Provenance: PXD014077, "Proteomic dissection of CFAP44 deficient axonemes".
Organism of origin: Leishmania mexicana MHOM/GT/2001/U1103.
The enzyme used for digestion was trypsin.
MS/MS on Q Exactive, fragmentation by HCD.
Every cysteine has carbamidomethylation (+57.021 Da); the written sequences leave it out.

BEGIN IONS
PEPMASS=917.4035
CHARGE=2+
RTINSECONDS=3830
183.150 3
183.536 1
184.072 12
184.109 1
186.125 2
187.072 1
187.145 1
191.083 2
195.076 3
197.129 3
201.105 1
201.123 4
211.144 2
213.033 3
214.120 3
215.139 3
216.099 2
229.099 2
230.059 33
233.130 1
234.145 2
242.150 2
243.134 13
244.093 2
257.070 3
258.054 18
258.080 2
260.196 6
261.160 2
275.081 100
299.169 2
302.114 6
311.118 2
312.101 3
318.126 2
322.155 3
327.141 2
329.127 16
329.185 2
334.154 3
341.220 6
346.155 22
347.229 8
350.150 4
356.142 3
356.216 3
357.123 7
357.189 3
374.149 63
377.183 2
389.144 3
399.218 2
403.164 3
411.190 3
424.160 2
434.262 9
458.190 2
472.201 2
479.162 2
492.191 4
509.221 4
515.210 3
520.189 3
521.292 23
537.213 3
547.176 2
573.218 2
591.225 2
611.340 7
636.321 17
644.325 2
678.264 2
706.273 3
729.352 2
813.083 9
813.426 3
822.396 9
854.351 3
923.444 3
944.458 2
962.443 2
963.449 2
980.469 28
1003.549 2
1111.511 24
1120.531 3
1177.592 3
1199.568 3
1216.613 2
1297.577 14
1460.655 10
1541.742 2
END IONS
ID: CNVYWMGTWDSSSLK, probability 99%
Theoretical neutral mass: 1832.7862 Da
Precursor mass error: +3.4 ppm
Share of listed intensity explained: 66%
Bond coverage: 12 of 14
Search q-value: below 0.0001
Taxon: Leishmania mexicana
Marked peaks:
b2: 275.08
b3: 374.15
y9: 980.47
y10: 1111.51
y5: 521.29
a3: 346.16
b2-NH3: 258.05
y6: 636.32
y11: 1297.58
y12: 1460.66
y4: 434.26
y7: 822.40
y3: 347.23
b3-NH3: 357.12
int(WD): 302.11
y2: 260.20
int(SL): 201.12
a4: 509.22
int(YW): 350.15
y8: 923.44
int(TWD): 403.16
b4: 537.21
int(NV): 214.12
int(WDS): 389.14
int(YW-CO): 322.16
b5-NH3: 706.27
b4-NH3: 520.19
b3-H2O: 356.14
b2-H2O: 257.07
y9-NH3: 963.45
int(NV-CO): 186.13
int(NVY): 377.18
int(WM): 318.13